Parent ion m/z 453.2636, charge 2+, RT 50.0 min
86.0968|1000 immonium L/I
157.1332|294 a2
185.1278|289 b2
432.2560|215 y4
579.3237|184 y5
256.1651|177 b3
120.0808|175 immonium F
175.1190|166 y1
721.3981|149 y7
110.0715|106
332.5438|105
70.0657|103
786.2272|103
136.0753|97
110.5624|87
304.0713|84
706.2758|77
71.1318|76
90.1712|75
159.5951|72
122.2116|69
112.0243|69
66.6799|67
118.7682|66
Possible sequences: {"LAAAFGVTR": 0.99}
Formula: C41H68N12O11
Calculated mass: 904.5131 Da
Mass error: -0.4 ppm
Bonds covered: 5 of 8
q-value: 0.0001
From protein: Trifunctional enzyme subunit beta, mitochondrial (HADHB, A0A671VLM2)
Protein positions: 239-247
Organism: Sparus aurata
Measured neutral mass: 904.513 Da

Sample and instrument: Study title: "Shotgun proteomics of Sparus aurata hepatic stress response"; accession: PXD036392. Biological source: Sparus aurata. Sample conditions: material: liver; trial: overcrowding; time: 54 days. Protein cleavage by trypsin. The mass spectrometer was Q Exactive.